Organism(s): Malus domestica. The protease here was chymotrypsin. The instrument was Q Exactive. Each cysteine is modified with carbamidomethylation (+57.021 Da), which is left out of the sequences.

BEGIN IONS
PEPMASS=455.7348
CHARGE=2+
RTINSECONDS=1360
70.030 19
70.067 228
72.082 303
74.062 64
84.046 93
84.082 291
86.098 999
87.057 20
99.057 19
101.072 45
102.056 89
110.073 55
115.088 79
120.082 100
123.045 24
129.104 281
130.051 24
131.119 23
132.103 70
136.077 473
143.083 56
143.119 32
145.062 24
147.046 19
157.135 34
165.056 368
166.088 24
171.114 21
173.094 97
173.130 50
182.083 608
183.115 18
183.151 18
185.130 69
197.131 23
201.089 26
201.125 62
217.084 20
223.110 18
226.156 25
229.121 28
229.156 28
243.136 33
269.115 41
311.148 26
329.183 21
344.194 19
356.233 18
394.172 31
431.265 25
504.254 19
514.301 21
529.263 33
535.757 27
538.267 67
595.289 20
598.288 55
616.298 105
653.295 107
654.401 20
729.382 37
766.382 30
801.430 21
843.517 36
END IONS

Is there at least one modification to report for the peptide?
Negative.

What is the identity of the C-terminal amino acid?
Tyrosine (Y).

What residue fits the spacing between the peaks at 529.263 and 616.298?
Taking the difference yields 87.035, in agreement with serine (S), residue mass 87.032.

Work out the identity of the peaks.
84.046 (immonium E-H2O); 84.082 (immonium K-NH3); 86.098 (immonium L/I); 102.056 (immonium E); 136.077 (immonium Y); 173.094 (internal AE-CO); 173.130 (internal SL-CO); 182.083 (y(1)); 183.115 (b(2)-NH3); 201.089 (internal AE); 201.125 (internal SL); 217.084 (internal ES); 329.183 (b(3)); 529.263 (b(5)); 598.288 (b(6)-H2O); 616.298 (b(6)); 729.382 (b(7))

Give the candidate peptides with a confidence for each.
KAEAESLY 98%

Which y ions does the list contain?
y1.

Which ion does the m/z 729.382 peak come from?
m/z 729.382 is due to b(7), that is, the first 7 residues (KAEAESL), charge 1+.

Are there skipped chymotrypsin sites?
1 in total, after L7.

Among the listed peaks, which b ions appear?
b3, b5, b6 and b7.